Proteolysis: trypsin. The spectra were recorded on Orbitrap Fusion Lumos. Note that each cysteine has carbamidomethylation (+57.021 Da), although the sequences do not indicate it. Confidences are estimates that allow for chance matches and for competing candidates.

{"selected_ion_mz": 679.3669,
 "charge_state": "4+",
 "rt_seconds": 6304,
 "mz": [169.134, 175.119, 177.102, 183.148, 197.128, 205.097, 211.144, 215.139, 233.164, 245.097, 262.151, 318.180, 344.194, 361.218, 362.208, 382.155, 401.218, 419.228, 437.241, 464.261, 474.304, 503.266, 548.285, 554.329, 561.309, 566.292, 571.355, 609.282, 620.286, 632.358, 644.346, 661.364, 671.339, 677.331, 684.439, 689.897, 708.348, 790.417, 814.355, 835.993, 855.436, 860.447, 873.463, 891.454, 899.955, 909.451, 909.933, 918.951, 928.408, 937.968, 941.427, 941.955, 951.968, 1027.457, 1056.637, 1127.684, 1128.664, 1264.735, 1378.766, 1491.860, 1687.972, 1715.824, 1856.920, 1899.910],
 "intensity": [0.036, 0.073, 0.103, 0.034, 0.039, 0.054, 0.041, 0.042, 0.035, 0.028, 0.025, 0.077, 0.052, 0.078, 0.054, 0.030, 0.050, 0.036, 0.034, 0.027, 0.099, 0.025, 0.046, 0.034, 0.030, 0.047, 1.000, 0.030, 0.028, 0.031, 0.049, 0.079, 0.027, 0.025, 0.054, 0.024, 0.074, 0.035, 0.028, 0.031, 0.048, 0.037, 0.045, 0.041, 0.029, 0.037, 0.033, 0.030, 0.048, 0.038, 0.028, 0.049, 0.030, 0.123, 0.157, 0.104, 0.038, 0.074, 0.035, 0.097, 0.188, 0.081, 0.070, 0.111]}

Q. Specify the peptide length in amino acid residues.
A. Length: 26 residues.

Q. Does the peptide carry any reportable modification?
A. Yes, the peptide has oxidation on M5.

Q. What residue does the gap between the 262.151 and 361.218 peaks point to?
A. The gap comes to 99.067. The residue that fits is valine (V), residue mass 99.068.

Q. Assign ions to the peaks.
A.
175.119 → y1+ +R
262.151 → y2+ +S
361.218 → y3+ +V
474.304 → y4+ +L
571.355 → y5+ +P
684.439 → y6+ +I
1056.637 → y10+
1127.684 → y11+ +A
1264.735 → y12+ +H
1378.766 → y14+ +GG
689.897 → y14++
1491.860 → y15+ +I
1687.972 → y17+ +PV
205.097 → b2+ +GF
814.355 → b7+
928.408 → b8+ +N
1027.457 → b9+ +V
1715.824 → b17+
344.194 → y3-NH3+
554.329 → y5-NH3+
835.993 → y17-NH3++
1899.910 → b19-H2O+
177.102 → a2+
169.134 → internal VP-CO
183.148 → internal IP-CO
197.128 → internal VP
211.144 → internal IP
215.139 → internal TI
245.097 → internal PM(+15.99)
382.155 → internal PM(+15.99)H
464.261 → internal HINV
561.309 → internal PVIGGH
609.282 → internal PM(+15.99)HIN
708.348 → internal PM(+15.99)HINV

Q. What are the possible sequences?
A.
* GFDPM(+15.99)HINVPVIGGHAGTTIIPLVSR	very strong, 99%

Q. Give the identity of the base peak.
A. The ion y5+ gives the peak at m/z 571.355; it corresponds to the last 5 residues (PLVSR), charge 1+.

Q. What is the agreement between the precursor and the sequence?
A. The calculated value is m/z 679.3666, and the resulting error is +0.4 ppm.

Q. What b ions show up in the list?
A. b2, b7, b8, b9 and b17.

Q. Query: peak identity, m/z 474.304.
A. Ion: y4+. m/z: 474.304. Corresponds to the last 4 residues (LVSR), charge 1+.